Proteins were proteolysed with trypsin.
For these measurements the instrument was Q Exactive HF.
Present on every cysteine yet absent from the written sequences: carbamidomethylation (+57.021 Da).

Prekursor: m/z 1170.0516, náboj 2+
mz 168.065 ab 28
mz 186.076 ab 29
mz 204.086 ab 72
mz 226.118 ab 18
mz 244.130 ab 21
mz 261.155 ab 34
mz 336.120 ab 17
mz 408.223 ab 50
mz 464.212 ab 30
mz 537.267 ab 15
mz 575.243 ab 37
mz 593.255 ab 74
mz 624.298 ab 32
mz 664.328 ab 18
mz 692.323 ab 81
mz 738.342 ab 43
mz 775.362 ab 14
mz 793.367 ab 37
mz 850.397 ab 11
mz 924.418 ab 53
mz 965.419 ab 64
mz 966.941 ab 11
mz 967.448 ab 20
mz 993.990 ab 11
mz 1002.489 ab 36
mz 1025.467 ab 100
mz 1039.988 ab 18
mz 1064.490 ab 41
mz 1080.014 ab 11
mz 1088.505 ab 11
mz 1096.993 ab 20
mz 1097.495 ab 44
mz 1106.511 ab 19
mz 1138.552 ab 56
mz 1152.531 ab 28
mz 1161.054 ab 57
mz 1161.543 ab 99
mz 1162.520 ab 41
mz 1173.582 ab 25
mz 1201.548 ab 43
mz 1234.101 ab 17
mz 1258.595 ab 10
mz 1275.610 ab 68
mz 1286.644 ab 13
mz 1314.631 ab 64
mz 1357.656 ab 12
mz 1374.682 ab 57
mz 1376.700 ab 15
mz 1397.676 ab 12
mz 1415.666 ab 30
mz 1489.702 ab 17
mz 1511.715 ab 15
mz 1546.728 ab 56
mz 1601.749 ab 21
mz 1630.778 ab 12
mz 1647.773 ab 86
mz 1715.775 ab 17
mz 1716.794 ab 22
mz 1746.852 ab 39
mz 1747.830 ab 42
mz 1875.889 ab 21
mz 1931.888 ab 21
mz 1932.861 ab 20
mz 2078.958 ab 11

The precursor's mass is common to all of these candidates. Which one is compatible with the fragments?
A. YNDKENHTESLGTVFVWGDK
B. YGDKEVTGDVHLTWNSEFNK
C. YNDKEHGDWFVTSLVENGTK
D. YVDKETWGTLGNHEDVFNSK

The answer is B.

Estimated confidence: very strong
Fragment ions:
y2	261.155
y3	408.223
y4	537.267
y5	624.298
y6	738.342
y7	924.418
y8	1025.467
y9	1138.552
y10	1275.610
y11	1374.682
y12	1489.702
y13	1546.728
y14	1647.773
y15	1746.852
y16	1875.889
y17++	1002.489
y19++	1088.505
b3	336.120
b4	464.212
b5	593.255
b6	692.323
b7	793.367
b8	850.397
b9	965.419
b10	1064.490
b11	1201.548
b12	1314.631
b13	1415.666
b14	1601.749
b15	1715.775
b17	1931.888
b18	2078.958
b18++	1039.988
b19++	1096.993
y2-NH3	244.130
y10-NH3	1258.595
y11-NH3	1357.656
y17-NH3++	993.990
y19-NH3++	1080.014
b5-H2O	575.243
b7-H2O	775.362
b13-H2O	1397.676
a6	664.328
precursor-H2O++	1161.054
precursor-NH3++	1161.543
b19++ isotope	1097.495